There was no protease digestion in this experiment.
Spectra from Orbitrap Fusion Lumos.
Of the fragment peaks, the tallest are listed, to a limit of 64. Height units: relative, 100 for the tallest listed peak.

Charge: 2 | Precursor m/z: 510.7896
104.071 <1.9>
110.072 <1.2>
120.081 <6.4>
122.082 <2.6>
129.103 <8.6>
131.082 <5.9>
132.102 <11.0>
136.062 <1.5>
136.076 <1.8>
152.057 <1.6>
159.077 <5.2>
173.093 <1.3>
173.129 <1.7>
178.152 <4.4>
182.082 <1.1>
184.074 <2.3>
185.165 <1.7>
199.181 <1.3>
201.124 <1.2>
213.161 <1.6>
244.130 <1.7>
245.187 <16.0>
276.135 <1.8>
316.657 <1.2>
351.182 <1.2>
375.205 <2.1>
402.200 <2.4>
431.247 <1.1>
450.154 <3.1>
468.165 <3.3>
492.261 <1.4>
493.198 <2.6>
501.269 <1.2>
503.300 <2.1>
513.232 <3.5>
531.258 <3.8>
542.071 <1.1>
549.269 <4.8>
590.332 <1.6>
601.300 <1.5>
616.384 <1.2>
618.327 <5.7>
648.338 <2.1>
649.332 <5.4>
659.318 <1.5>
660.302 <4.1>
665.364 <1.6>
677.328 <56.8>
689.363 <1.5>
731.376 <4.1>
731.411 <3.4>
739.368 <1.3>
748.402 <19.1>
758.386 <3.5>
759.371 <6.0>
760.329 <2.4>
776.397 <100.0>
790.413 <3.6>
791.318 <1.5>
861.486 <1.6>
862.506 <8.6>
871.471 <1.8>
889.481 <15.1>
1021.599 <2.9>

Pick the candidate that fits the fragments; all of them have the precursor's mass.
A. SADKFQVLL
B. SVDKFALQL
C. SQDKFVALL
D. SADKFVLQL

Final answer: A, SADKFQVLL.

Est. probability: 99%
Fragment matches:
  132.102 y_1 +L
  245.187 y_2 +L
  862.506 y_7
  159.077 b_2 +SA
  402.200 b_4 +DK
  549.269 b_5 +F
  677.328 b_6 +Q
  776.397 b_7 +V
  889.481 b_8 +L
  531.258 b_5-H2O
  659.318 b_6-H2O
  660.302 b_6-NH3
  758.386 b_7-H2O
  759.371 b_7-NH3
  871.471 b_8-H2O
  131.082 a_2
  649.332 a_6
  748.402 a_7
  861.486 a_8
  185.165 internal VL-CO
  213.161 internal VL
  244.130 internal DK
  276.135 internal FQ
  375.205 internal FQV
  503.300 internal KFQV
  120.081 Imm-F